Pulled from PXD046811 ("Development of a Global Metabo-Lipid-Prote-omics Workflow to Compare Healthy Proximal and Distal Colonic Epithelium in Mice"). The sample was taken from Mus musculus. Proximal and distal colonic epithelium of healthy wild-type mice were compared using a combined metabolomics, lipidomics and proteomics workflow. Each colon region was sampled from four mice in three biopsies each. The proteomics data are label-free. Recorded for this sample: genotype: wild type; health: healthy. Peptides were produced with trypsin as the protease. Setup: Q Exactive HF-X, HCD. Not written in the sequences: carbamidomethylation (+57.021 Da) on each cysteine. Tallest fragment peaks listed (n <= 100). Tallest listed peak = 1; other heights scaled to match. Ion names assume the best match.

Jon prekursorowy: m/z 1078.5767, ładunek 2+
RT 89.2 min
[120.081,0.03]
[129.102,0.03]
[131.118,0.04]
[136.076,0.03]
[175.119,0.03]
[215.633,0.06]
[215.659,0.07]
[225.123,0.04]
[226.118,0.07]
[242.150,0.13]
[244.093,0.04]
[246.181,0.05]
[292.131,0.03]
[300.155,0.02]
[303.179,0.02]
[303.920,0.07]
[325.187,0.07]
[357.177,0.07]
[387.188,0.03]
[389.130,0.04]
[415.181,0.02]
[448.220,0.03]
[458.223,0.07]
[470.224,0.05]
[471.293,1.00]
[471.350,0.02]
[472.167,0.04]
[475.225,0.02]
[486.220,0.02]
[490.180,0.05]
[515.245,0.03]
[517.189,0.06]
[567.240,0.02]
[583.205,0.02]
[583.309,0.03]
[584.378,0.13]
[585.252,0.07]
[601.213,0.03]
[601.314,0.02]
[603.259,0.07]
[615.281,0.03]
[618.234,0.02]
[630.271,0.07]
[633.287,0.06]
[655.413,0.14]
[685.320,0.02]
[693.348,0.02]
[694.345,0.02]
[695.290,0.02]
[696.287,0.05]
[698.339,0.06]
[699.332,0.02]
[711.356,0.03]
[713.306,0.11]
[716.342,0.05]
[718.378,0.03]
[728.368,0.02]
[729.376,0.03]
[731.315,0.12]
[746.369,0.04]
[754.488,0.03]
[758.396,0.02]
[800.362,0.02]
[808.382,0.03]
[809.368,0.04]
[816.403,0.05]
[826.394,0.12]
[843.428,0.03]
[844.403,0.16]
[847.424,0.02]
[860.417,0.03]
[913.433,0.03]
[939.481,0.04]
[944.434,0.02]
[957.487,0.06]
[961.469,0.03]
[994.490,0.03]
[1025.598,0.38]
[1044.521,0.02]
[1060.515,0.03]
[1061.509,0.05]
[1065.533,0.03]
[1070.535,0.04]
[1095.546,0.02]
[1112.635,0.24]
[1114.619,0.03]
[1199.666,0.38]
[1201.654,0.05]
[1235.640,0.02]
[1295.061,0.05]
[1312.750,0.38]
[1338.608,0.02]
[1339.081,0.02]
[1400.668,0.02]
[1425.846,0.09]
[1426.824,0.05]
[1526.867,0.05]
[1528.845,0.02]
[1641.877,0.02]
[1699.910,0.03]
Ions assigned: 129.102: y1-H2O, 225.123: b2-NH3, 226.118: internal-PQ, 242.150: b2, 244.093: internal-QD, 246.181: y2, 325.187: internal-PQV, 357.177: b3, 387.188: internal-GDTI, 389.130: internal-DTGD, 458.223: b4, 471.293: y4, 515.245: b5, 584.378: y5, 630.271: b6, 655.413: y6, 713.306: b7-H2O, 731.315: b7, 754.488: y7, 826.394: b8-H2O, 844.403: b8, 939.481: b9-H2O, 957.487: b9, 1025.598: y10, 1044.521: b10, 1112.635: y11, 1199.666: y12, 1312.750: y13, 1425.846: y14, 1526.867: y15
Putative peptide: IQDTGDTILSSPSSVALPQVK [99%]
Mods: none; Calculated mass: 2155.1372 Da; Share of listed intensity explained: 64%; Bonds covered: 15 of 20; Neutral mass: 2155.139 Da